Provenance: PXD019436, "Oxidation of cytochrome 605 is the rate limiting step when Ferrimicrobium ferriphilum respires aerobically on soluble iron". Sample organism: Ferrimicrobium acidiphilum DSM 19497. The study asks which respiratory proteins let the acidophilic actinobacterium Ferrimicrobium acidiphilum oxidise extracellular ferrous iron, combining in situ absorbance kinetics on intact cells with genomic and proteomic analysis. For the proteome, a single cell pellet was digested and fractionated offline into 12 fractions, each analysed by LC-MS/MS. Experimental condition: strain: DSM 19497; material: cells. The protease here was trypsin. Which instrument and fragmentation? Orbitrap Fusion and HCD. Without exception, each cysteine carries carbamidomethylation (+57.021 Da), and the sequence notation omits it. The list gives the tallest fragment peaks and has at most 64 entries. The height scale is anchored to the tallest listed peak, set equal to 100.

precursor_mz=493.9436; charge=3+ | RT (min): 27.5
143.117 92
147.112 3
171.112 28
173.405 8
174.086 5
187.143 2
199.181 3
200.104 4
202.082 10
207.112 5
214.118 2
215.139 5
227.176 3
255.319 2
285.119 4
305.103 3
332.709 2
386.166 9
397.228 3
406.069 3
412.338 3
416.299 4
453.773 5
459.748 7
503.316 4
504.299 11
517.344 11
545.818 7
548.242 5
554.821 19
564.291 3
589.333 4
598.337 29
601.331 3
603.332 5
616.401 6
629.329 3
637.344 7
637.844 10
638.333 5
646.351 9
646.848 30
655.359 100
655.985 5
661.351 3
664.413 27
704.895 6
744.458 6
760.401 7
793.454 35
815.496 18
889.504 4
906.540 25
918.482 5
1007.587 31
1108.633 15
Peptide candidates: {"AVNSTTLEFTLRK": "99%"}
Theoretical neutral mass: 1478.8093 Da
Precursor mass error: -0.2 ppm
Cleavages seen: 11 of 12
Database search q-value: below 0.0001
Protein match: Oligopeptide-binding protein AppA (appA2, A0A0D8FSY8)
Position in protein: 106-118
Protein's organism: Ferrimicrobium acidiphilum
Fragment assignments:
  147.112 y1
  416.299 y3
  517.344 y4
  664.413 y5
  332.709 y5 2+
  793.454 y6
  397.228 y6 2+
  906.540 y7
  453.773 y7 2+
  1007.587 y8
  504.299 y8 2+
  1108.633 y9
  554.821 y9 2+
  598.337 y10 2+
  655.359 y11 2+
  704.895 y12 2+
  171.112 b2
  889.504 y7-NH3
  545.818 y9-H2O 2+
  589.333 y10-H2O 2+
  646.351 y11-H2O 2+
  646.848 y11-NH3 2+
  143.117 a2
  174.086 internal-NS-CO
  187.143 internal-TL-CO
  202.082 internal-NS
  214.118 internal-VN
  215.139 internal-TL
Likely also present: AVAQLGVSLK, 2+, precursor 493.31. Ions: y5 503.316, y6 616.401, y7 744.458, y8 815.496